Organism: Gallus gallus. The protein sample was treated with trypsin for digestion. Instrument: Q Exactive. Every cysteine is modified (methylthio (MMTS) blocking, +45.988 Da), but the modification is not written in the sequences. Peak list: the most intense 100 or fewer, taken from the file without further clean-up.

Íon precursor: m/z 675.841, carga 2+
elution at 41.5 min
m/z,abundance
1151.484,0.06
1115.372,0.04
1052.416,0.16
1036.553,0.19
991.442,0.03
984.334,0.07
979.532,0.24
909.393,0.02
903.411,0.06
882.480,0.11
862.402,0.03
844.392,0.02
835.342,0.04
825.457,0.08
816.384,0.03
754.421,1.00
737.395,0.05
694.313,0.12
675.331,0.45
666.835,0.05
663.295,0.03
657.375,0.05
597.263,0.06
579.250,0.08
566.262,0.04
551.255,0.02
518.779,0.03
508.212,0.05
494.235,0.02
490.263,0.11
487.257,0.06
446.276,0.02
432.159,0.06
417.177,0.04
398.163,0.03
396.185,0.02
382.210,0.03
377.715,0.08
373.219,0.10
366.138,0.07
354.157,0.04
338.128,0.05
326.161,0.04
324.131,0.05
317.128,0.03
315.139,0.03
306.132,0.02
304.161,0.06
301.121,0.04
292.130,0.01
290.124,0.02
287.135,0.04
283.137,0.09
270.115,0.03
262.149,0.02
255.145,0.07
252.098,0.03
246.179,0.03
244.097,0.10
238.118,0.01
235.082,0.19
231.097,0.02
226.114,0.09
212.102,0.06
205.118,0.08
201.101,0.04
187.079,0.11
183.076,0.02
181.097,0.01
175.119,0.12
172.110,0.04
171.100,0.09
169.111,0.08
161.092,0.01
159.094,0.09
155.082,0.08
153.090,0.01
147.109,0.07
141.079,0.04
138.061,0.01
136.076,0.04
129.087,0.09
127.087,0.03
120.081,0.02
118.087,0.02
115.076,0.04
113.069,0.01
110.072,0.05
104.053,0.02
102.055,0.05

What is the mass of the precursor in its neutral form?
It comes to 1349.667 Da, via (m/z − 1.00728) × 2.

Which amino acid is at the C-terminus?
It is arginine (R).

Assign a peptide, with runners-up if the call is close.
AGGEGPGAPGLNPTR
Match confidence: 99%

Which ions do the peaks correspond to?
y1 = 175.119; y3 = 373.219; y7 = 754.421; y7++ = 377.715; y8 = 825.457; y9 = 882.480; y10 = 979.532; y11 = 1036.553; y11++ = 518.779; b8 = 597.263; b9 = 694.313; y7-NH3 = 737.395; b7-H2O = 508.212; b8-H2O = 579.250; p-H2O++ = 666.835; internal-GP-CO = 127.087; internal-GP = 155.082; internal-NP = 212.102; internal-PGLN = 382.210; immonium E = 102.055

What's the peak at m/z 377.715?
The signal at m/z 377.715 is annotated y7++: the last 7 residues (PGLNPTR), charge 2+.